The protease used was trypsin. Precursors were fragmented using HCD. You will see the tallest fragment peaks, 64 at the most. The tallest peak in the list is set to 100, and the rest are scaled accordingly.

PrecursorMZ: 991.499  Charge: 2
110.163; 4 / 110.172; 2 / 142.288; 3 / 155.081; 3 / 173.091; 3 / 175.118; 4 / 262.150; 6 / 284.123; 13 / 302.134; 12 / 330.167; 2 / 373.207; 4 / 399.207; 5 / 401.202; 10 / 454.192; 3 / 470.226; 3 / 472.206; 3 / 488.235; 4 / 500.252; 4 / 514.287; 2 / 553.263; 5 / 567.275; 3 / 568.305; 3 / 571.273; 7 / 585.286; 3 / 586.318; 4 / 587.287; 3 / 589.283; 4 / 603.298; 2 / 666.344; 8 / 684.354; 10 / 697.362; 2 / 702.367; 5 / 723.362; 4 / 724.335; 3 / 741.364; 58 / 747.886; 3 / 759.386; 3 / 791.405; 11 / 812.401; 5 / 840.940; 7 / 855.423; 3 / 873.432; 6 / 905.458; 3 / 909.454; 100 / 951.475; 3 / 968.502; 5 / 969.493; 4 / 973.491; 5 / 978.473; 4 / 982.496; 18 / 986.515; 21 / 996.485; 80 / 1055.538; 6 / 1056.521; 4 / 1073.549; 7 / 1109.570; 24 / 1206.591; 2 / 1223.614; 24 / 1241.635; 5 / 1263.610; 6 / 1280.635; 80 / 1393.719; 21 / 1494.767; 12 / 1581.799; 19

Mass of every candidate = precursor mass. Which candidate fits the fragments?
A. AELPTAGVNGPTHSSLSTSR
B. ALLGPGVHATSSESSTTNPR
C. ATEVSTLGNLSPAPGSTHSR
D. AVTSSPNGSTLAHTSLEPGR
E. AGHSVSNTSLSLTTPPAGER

C
b and y ions matched to peaks: 2 for A, 1 for B, 31 for C, 4 for D and 1 for E.

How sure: 99%
Fragment ions: 155.081 [b2-H2O] | 173.091 [b2] | 175.118 [y1] | 262.150 [y2] | 284.123 [b3-H2O] | 302.134 [b3] | 330.167 [int. TEV] | 373.207 [a4] | 399.207 [y3] | 401.202 [b4] | 470.226 [b5-H2O] | 488.235 [b5] | 500.252 [y4] | 571.273 [b6-H2O] | 587.287 [y5] | 589.283 [b6] | 684.354 [b7-H2O] | 697.362 [y14^2+] | 702.367 [b7] | 724.335 [y7-NH3] | 741.364 [y7] | 747.886 [y15^2+] | 759.386 [b8] | 791.405 [y16^2+] | 812.401 [y8] | 840.940 [y17^2+] | 855.423 [b9-H2O] | 873.432 [b9] | 905.458 [y18^2+] | 909.454 [y9] | 968.502 [b10-H2O] | 969.493 [b10-NH3] | 978.473 [y10-H2O] | 982.496 [parent-H2O^2+] | 986.515 [b10] | 996.485 [y10] | 1055.538 [b11-H2O] | 1056.521 [b11-NH3] | 1073.549 [b11] | 1109.570 [y11] | 1206.591 [y12-NH3] | 1223.614 [y12] | 1241.635 [b13] | 1263.610 [y13-NH3] | 1280.635 [y13] | 1393.719 [y14] | 1494.767 [y15] | 1581.799 [y16]